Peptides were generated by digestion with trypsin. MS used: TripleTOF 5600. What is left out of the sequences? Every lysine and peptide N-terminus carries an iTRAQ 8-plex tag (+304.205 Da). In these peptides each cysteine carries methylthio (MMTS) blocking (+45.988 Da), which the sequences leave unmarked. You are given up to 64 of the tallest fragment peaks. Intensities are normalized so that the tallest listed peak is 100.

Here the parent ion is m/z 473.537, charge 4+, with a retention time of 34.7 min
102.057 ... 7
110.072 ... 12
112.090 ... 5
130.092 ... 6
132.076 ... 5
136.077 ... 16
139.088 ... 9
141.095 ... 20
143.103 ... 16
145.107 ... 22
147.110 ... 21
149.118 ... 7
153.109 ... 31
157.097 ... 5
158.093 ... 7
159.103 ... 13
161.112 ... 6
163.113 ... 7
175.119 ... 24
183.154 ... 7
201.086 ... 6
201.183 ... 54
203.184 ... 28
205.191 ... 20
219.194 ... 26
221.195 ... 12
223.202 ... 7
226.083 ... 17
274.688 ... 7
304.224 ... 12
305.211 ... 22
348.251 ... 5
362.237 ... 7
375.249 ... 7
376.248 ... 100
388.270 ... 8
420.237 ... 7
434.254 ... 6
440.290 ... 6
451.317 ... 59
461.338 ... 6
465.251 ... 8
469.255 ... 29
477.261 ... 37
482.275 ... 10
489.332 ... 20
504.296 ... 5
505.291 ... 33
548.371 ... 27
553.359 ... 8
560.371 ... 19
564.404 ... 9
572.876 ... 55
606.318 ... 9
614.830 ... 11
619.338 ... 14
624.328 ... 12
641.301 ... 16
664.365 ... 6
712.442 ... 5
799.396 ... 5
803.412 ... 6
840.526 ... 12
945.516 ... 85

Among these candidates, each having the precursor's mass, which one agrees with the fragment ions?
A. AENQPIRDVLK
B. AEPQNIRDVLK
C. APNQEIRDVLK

(A)

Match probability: 0.99
Assignments: 376.248 b1 | 451.317 y1 | 572.876 y7++ | 505.291 b2 | 305.211 intact tag | 619.338 b3 | 614.830 b8++ | 606.318 b8-NH3++ | 564.404 y2 | 664.365 b9++ | 348.251 a1